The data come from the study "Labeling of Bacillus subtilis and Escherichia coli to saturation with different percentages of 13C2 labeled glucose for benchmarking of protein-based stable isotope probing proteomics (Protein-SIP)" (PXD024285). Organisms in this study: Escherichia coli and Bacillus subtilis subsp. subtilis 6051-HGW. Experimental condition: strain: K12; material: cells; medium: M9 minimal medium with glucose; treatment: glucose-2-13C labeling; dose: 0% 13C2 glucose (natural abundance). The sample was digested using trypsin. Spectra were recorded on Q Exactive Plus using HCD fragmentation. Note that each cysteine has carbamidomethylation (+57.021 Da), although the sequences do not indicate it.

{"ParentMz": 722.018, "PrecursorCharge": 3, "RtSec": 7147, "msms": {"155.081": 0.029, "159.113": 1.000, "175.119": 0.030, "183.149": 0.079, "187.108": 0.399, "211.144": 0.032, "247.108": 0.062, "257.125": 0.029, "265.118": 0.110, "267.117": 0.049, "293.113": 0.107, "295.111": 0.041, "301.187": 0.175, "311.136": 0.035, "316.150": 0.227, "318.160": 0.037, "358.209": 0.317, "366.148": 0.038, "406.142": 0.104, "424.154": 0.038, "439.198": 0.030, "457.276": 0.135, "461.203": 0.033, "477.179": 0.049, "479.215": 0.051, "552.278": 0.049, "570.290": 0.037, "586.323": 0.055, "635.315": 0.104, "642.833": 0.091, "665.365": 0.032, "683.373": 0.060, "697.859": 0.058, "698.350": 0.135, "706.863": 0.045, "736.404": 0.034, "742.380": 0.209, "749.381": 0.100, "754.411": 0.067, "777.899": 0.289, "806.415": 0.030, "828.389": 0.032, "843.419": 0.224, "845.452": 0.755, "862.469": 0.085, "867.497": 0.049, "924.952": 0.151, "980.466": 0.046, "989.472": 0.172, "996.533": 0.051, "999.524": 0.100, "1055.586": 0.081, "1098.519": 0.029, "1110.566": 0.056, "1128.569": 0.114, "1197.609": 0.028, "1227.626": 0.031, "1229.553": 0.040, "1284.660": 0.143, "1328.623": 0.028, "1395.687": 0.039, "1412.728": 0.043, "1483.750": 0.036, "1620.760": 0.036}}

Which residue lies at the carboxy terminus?
Lysine, i.e. K.

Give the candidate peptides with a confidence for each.
1. SVEYMAAQGVEHLYEVGPGK: 0.99

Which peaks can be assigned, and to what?
159.113 -> a2, 187.108 -> b2, 358.209 -> y4, 777.899 -> y15 2+, 316.150 -> b3, 843.419 -> y16 2+, 742.380 -> y14 2+, 301.187 -> y3, 989.472 -> y18 2+, 924.952 -> y17 2+, 1284.660 -> y12, 457.276 -> y5, 698.350 -> y13-NH3 2+, 1128.569 -> y10, 265.118 -> int EY-CO, 293.113 -> int EY, 406.142 -> int EYM-H2O, 749.381 -> y7, 999.524 -> y9, 642.833 -> y12 2+, 862.469 -> y8, 697.859 -> y13-H2O 2+, 1110.566 -> y10-H2O, 586.323 -> y6, 479.215 -> b4, 267.117 -> int YM-CO, 980.466 -> y18-H2O 2+, 706.863 -> y13 2+, 1412.728 -> y13, 295.111 -> int YM, 1395.687 -> y13-NH3, 366.148 -> int YMA, 424.154 -> int EYM, 1483.750 -> y14, 461.203 -> b4-H2O, 257.125 -> int AQG, 155.081 -> int GP
Likely co-fragmented peptide: EAQQLLALENPLPLPAYER, 3+, precursor 722.39. Ions: 175.119 -> y1, 570.290 -> b5, 635.315 -> y5, 683.373 -> b6, 754.411 -> b7, 845.452 -> y7, 867.497 -> b8, 996.533 -> b9, 1055.586 -> y9